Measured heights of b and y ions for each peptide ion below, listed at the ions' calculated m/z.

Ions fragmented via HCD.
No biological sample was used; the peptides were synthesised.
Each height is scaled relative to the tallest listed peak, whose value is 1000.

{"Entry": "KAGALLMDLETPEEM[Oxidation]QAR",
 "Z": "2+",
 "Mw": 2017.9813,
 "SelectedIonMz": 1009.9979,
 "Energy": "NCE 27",
 "peakList": [[175.119, 372, "y1"], [328.198, 147, "b4"], [441.282, 541, "b5"], [554.366, 401, "b6"], [650.293, 242, "y5"], [685.407, 474, "b7"], [800.433, 724, "b8"], [876.388, 1000, "y7"], [913.518, 400, "b9"], [977.436, 556, "y8"], [1042.560, 401, "b10"], [1106.478, 579, "y9"], [1143.608, 507, "b11"], [1219.562, 580, "y10"], [1334.589, 623, "y11"], [1465.630, 758, "y12"], [1578.714, 308, "y13"]]}

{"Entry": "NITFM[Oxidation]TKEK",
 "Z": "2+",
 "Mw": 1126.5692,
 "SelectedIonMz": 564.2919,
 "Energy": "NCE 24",
 "peakList": [[147.113, 48, "y1"], [228.134, 346, "b2"], [276.155, 37, "y2"], [329.182, 71, "b3"], [404.250, 16, "y3"], [450.728, 204, "y7 2+"], [476.250, 4, "b4"], [505.298, 31, "y4"], [507.270, 107, "y8 2+"], [623.286, 12, "b5"], [652.333, 63, "y5"], [724.333, 6, "b6"], [799.402, 202, "y6"], [852.428, 11, "b7"], [900.450, 1000, "y7"], [981.471, 49, "b8"], [1013.534, 5, "y8"]]}

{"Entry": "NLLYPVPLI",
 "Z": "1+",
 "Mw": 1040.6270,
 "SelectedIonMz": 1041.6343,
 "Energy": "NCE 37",
 "peakList": [[228.134, 937, "b2"], [245.186, 324, "y2"], [341.218, 1000, "b3"], [342.239, 961, "y3"], [441.307, 37, "y4"]]}

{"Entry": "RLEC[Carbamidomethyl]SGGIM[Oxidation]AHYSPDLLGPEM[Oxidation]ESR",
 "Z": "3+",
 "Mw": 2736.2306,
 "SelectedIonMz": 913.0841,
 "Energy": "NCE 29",
 "peakList": [[175.119, 558, "y1"], [262.151, 287, "y2"], [510.734, 231, "b9 2+"], [614.782, 1000, "b11 2+"], [630.300, 167, "y11 2+"], [696.313, 647, "b12 2+"], [739.829, 942, "b13 2+"], [821.346, 777, "y7"], [845.869, 429, "b15 2+"], [873.425, 476, "b8"], [902.411, 200, "b16 2+"], [934.430, 313, "y8"], [958.953, 217, "b17 2+"], [1020.460, 310, "b9"], [1047.514, 340, "y9"], [1091.497, 870, "b10"], [1228.556, 308, "b11"], [1259.594, 983, "y11"], [1346.626, 571, "y12"]]}